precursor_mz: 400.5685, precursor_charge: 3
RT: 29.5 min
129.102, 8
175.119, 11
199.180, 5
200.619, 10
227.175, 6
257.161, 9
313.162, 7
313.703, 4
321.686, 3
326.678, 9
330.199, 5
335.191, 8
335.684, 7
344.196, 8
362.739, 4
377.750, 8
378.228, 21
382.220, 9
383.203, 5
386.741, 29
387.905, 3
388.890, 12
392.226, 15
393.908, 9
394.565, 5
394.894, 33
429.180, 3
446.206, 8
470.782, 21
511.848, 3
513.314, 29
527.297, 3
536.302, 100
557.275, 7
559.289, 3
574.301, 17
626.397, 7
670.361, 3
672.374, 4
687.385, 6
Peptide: KMADKILPQR [99%]
Modified residues: none
Calculated mass: 1198.6856 Da
Precursor mass error: -1.6 ppm
Backbone bonds with an ion: 7 of 9
Peak identities:
129.102, 8 "n/a"
175.119, 11 "y1"
199.180, 5 "internal IL-CO"
200.619, 10 "y3 2+"
227.175, 6 "internal IL"
257.161, 9 "y4 2+"
313.162, 7 "n/a"
313.703, 4 "y5 2+"
321.686, 3 "n/a"
326.678, 9 "n/a"
330.199, 5 "n/a"
335.191, 8 "b6-H2O 2+"
335.684, 7 "b6-NH3 2+"
344.196, 8 "b6 2+"
362.739, 4 "n/a"
377.750, 8 "y6 2+"
378.228, 21 "n/a"
382.220, 9 "y3-H2O"
383.203, 5 "y3-NH3"
386.741, 29 "n/a"
387.905, 3 "n/a"
388.890, 12 "n/a"
392.226, 15 "b7-NH3 2+"
393.908, 9 "n/a"
394.565, 5 "parent-H2O 3+"
394.894, 33 "parent-NH3 3+"
429.180, 3 "b4-NH3"
446.206, 8 "b4"
470.782, 21 "y8 2+"
511.848, 3 "n/a"
513.314, 29 "y4"
527.297, 3 "y9-H2O 2+"
536.302, 100 "y9 2+"
557.275, 7 "b5-NH3"
559.289, 3 "n/a"
574.301, 17 "b5"
626.397, 7 "y5"
670.361, 3 "b6-NH3"
672.374, 4 "n/a"
687.385, 6 "b6"

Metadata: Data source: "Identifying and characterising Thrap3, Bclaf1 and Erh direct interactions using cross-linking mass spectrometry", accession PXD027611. Organism of origin: Mus musculus. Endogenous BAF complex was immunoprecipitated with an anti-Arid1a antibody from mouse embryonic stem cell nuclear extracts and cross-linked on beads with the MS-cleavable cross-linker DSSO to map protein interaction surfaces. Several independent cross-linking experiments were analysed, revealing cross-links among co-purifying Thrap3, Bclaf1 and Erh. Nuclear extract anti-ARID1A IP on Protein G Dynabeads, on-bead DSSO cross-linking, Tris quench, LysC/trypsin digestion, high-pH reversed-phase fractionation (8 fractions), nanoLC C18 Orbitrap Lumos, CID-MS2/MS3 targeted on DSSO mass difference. Experimental condition: strain: mouse embryonic stem cells; material: nuclear extract; treatment: DSSO cross-linking; extract: anti-ARID1A immunoprecipitation, high-pH reversed-phase fractionated. The peptides result from digestion with trypsin. Fragmentation: CID; instrument: Orbitrap Fusion Lumos.